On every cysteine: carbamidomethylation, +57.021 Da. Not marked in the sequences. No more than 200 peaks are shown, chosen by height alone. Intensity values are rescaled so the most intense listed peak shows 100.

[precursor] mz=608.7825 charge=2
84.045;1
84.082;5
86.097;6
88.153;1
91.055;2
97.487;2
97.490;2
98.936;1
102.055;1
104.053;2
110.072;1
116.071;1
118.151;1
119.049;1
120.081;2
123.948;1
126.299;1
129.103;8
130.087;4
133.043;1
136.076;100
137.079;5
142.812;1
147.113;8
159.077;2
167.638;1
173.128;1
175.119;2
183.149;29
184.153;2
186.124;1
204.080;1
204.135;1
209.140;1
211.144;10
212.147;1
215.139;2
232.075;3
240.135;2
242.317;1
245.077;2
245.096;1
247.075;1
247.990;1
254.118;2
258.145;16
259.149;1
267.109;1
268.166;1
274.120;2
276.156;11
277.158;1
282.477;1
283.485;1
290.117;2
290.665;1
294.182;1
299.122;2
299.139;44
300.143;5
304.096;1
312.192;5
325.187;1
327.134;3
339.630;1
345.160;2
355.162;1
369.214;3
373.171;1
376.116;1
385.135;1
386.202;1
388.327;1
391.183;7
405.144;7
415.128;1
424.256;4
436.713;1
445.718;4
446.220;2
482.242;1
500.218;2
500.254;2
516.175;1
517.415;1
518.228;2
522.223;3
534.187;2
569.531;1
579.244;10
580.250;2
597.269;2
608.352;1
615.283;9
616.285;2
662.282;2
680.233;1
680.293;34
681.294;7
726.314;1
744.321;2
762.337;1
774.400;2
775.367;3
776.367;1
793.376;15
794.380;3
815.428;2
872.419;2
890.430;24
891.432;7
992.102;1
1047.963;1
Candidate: YYPLTGMDEK
Estimated confidence: confident, 99%
Could also be: none
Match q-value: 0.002 | Order not shown by the fragments: none
Annotated peaks: 147.113 is y(1), 276.156 is y(2), 391.183 is y(3), 522.223 is y(4), 579.244 is y(5), 680.293 is y(6), 793.376 is y(7), 890.430 is y(8), 445.718 is y(8)(2+), 327.134 is b(2), 129.103 is y(1)-18, 130.087 is y(1)-17, 258.145 is y(2)-18, 373.171 is y(3)-18, 662.282 is y(6)-18, 775.367 is y(7)-18, 872.419 is y(8)-18, 436.713 is y(8)-18(2+), 299.139 is a(2), 159.077 is internal TG, 183.149 is internal PL-28, 211.144 is internal PL, 215.139 is internal LT, 245.077 is internal DE, 247.075 is internal MD, 290.117 is internal TGM, 294.182 is internal PLT-18, 304.096 is internal GMD, 312.192 is internal PLT, 369.214 is internal PLTG, 376.116 is internal MDE, 405.144 is internal TGMD, 500.254 is internal PLTGM, 615.283 is internal PLTGMD, 84.045 is immonium E-18, 84.082 is immonium K-17, 86.097 is immonium L/I, 102.055 is immonium E, 104.053 is immonium M, 136.076 is immonium Y, 137.079 is immonium Y iso1, 184.153 is internal PL-28 iso1, 212.147 is internal PL iso1, 259.149 is y(2)-18 iso1, 277.158 is y(2) iso1, 300.143 is a(2) iso1, 446.220 is y(8)(2+) iso1, 580.250 is y(5) iso1, 616.285 is internal PLTGMD iso1, 681.294 is y(6) iso1, 776.367 is y(7)-18 iso1, 794.380 is y(7) iso1, 891.432 is y(8) iso1

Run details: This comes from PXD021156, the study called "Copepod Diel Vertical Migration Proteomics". Recorded for this sample: organism: Pleuromamma xiphias; material: whole body (single copepod); setting: open ocean, subtropical Atlantic, plankton tow. The proteins were cleaved with trypsin. Which instrument and fragmentation? Q Exactive and HCD.